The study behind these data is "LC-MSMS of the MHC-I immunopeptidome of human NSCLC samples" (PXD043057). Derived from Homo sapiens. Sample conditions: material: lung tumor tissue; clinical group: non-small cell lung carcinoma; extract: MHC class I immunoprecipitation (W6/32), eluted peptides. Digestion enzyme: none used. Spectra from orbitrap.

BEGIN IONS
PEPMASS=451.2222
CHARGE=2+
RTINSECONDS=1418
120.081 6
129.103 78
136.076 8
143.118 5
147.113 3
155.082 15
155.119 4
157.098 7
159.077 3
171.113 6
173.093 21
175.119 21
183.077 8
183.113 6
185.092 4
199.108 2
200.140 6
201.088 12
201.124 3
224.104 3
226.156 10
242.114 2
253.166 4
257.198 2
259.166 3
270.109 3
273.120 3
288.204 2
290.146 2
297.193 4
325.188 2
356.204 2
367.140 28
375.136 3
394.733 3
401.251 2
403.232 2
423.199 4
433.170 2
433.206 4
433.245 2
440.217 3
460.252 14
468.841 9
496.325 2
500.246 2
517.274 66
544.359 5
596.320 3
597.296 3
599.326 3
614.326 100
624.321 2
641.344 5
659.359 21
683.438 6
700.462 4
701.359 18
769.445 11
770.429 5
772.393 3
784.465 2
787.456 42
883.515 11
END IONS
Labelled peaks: 175.12 (y1 +R), 290.15 (y2 +D), 403.23 (y3 +L), 460.25 (y4 +G), 517.27 (y5 +G), 614.33 (y6 +P), 701.36 (y7 +S), 772.39 (y8 +A), 201.09 (b2 +EA), 273.12 (y2-NH3), 500.25 (y5-NH3), 596.32 (y6-H2O), 597.30 (y6-NH3), 183.08 (b2-H2O), 270.11 (b3-H2O), 173.09 (a2), 143.12 (internal GL-CO), 155.08 (internal PG), 157.10 (internal SP-CO), 159.08 (internal AS), 171.11 (internal GL), 185.09 (internal SP), 224.10 (internal SPG-H2O), 242.11 (internal SPG), 325.19 (internal PGGL), 440.22 (internal PGGLD)
Call: EASPGGLDR
Posterior probability: 99%
Mods: none; Monoisotopic mass: 900.4301 Da; Intensity explained: 51%; Source protein: Sodium-coupled neutral amino acid transporter 7 (SLC38A7, Q9NVC3); Position in protein: 40-48